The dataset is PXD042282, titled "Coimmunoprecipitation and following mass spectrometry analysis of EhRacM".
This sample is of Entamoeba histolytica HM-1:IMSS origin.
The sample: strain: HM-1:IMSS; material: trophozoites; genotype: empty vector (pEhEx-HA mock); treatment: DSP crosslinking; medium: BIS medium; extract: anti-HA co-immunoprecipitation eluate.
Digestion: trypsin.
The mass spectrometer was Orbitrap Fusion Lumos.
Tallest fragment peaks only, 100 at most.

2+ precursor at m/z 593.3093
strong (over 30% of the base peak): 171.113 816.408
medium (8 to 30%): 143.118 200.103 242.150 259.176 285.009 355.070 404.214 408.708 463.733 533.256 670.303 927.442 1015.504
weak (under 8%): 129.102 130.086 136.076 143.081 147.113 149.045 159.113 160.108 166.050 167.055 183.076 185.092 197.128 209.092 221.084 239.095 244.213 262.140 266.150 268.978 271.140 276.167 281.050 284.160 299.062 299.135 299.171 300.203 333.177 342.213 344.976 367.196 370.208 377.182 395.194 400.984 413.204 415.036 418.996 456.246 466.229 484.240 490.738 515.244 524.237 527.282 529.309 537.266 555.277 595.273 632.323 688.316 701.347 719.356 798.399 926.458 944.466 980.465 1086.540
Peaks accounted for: 147.11 y1, 262.14 y2, 333.18 y3, 404.21 y4, 533.26 y5, 632.32 y6, 719.36 y7, 816.41 y8, 408.71 y8^2, 944.47 y9, 1015.50 y10, 1086.54 y11, 171.11 b2, 242.15 b3, 370.21 b4, 129.10 y1-H2O, 130.09 y1-NH3, 515.24 y5-H2O, 701.35 y7-H2O, 798.40 y8-H2O, 926.46 y9-H2O, 927.44 y9-NH3, 463.73 y9-H2O^2, 537.27 b6-NH3, 143.12 a2, 342.21 a4, 143.08 AA internal, 185.09 PS internal, 200.10 AQ internal, 266.15 PSV-H2O internal, 271.14 AAQ internal, 284.16 PSV internal, 413.20 PSVE internal, 484.24 PSVEA internal, 555.28 PSVEAA internal
Interpretation: VAAQPSVEAADK
Confidence: 99%
Elemental formula: C50H84N14O19
Error: +0.3 ppm
Bond coverage: 11 of 11
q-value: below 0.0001
Source protein: Uncharacterized protein (EHI_160980, C4M2R6)
Location: 240-251